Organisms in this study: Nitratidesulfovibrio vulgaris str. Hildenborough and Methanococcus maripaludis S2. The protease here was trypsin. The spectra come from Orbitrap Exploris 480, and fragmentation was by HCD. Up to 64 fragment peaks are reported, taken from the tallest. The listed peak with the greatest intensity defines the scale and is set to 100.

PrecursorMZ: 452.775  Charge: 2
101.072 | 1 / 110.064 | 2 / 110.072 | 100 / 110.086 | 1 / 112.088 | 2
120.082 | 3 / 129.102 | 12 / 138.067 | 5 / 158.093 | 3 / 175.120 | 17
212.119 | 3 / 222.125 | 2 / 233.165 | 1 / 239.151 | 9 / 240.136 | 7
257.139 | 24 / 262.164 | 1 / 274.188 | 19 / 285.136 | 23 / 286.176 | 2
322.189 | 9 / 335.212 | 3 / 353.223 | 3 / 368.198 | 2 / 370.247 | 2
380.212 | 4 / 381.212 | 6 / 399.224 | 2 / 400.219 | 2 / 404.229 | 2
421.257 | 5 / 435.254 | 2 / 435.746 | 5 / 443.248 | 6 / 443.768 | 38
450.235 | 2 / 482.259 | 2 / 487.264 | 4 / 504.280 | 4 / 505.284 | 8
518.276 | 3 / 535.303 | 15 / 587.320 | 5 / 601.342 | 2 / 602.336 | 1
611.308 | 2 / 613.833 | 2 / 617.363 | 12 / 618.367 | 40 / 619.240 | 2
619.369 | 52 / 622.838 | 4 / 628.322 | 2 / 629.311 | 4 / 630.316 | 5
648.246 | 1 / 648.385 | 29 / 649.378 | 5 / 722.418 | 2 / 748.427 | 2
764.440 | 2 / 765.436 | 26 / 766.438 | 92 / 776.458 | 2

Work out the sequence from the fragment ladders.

Neutral mass 903.535 Da (precursor m/z 452.775, 2+).

Take water plus a proton (19.018) as the start and read the y series from the C-terminus:
y1 175.120: +156.102 = R
y2 322.189: +147.069 = F
y3 421.257: +99.068 = V
y4 535.303: +114.046 = N
y5 648.385: +113.082 = L/I
Beyond the last y ion, up to the whole peptide (MH+): 256.16 = tentatively K + Q, order unknown

Together the steps give [gap 256.16]LNVFR, with each open stretch written as its mass. L is written for L/I.

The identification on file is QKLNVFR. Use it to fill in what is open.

256.16 Da is QK, whose residues add up to 256.154.
Whole peptide: calculated 903.529 Da, measured 903.535.

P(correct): 0.95
Annotated peaks:
101.072 a1
112.088 immonium R-NH3
120.082 immonium F
158.093 y1-NH3
175.120 y1
239.151 b2-H2O
240.136 b2-NH3
322.189 y2
353.223 b3-NH3
370.247 b3
404.229 y3-NH3
421.257 y3
443.768 precursor-H2O++
518.276 y4-NH3
535.303 y4
648.385 y5